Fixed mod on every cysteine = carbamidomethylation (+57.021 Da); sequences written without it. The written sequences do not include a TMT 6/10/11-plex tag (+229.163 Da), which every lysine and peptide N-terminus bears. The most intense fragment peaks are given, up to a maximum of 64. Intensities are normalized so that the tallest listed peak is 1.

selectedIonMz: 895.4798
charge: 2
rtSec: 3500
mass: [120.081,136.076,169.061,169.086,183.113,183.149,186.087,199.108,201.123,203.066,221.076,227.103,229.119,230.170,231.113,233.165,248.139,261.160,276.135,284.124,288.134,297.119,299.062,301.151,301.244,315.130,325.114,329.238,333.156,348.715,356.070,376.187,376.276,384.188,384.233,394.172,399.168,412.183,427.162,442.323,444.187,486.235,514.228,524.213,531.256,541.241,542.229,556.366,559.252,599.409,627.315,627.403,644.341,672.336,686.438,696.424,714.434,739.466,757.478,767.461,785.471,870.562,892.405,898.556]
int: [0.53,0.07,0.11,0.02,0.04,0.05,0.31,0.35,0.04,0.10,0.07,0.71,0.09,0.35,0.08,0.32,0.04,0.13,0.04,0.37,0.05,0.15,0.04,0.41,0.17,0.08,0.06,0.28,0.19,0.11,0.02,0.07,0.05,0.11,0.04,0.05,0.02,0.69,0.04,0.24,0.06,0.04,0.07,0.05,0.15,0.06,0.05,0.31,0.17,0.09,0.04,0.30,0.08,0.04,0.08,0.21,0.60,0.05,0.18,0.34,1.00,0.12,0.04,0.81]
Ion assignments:
  221.076 y2+
  892.405 y8+
  329.238 b1+
  442.323 b2+
  556.366 b3+
  627.403 b4+
  714.434 b5+
  785.471 b6+
  898.556 b7+
  203.066 y2-H2O+
  696.424 b5-H2O+
  767.461 b6-H2O+
  301.244 a1+
  599.409 a4+
  686.438 a5+
  757.478 a6+
  870.562 a7+
  186.087 int(NA)
  199.108 int(PE-CO)
  201.123 int(ID-CO)
  227.103 int(PE)
  229.119 int(ID)
  233.165 int(FI-CO)
  248.139 int(QF-CO)
  261.160 int(FI)
  276.135 int(QF)
  284.124 int(PEG)
  297.119 int(EGQ-H2O)
  315.130 int(EGQ)
  333.156 int(GQF)
  376.187 int(FID)
  412.183 int(PEGQ)
  559.252 int(PEGQF)
  672.336 int(PEGQFI)
  120.081 imm F
  230.170 cleaved tag
Peptide: VLNASAIPEGQFIDS
Confidence in the match: 99%
Mods: only the fixed ones
Molecular formula: C77[13C]4H129N18[15N]O26
Monoisotopic mass: 1788.9461 Da
Error: -0.6 ppm
Intensity explained: 83%

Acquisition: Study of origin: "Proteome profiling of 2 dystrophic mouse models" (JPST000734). Organism: Mus musculus. Sample conditions: strain: C57BL/6 background; material: tibialis anterior muscle; health: mixed: healthy and Duchenne muscular dystrophy models; multiplexed genotypes: wild type, mdx, mdx52 (3 mice each); fraction: IEF fraction 02. enzyme=trypsin. The fragmentation method was HCD, and the measurements were made on Q Exactive.